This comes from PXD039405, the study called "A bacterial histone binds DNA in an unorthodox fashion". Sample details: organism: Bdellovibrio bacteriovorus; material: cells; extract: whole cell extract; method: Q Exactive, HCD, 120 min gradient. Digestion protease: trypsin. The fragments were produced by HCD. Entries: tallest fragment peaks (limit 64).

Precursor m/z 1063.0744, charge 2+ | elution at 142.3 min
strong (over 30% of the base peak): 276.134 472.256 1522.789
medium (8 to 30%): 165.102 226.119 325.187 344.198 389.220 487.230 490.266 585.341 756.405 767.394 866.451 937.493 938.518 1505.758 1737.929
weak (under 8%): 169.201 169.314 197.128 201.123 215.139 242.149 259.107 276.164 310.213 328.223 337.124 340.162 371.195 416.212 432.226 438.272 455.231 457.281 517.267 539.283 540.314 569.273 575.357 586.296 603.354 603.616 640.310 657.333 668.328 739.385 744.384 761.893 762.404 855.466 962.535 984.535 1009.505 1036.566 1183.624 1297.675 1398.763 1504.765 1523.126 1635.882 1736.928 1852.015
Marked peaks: {"y5": 539.283, "y6 +E": 668.328, "y7 +V": 767.394, "y8 +V": 866.451, "y9 +A": 937.493, "y10 +V": 1036.566, "y11 +F": 1183.624, "y12 +N": 1297.675, "y14 +PQ": 1522.789, "y14(2+)": 761.893, "y15 +I": 1635.882, "y16 +T": 1736.928, "b2 +FQ": 276.134, "b3 +I": 389.220, "b4 +T": 490.266, "b5 +I": 603.354, "y14-H2O": 1504.765, "y14-NH3": 1505.758, "b2-NH3": 259.107, "b4-H2O": 472.256, "b5-H2O": 585.341, "a5": 575.357, "IT-H2O internal": 197.128, "IT internal": 215.139, "PQ internal": 226.119, "QI internal": 242.149, "ITI-H2O internal": 310.213, "ITI internal": 328.223, "PQN internal": 340.162, "NFVA internal": 432.226, "PQNF internal": 487.230, "PQNFV internal": 586.296, "PQNFVA internal": 657.333}
First choice: FQITIPQNFVAVVESFGTK
Match confidence: 99%
Next best: none in contention
Observed mass: 2124.134 Da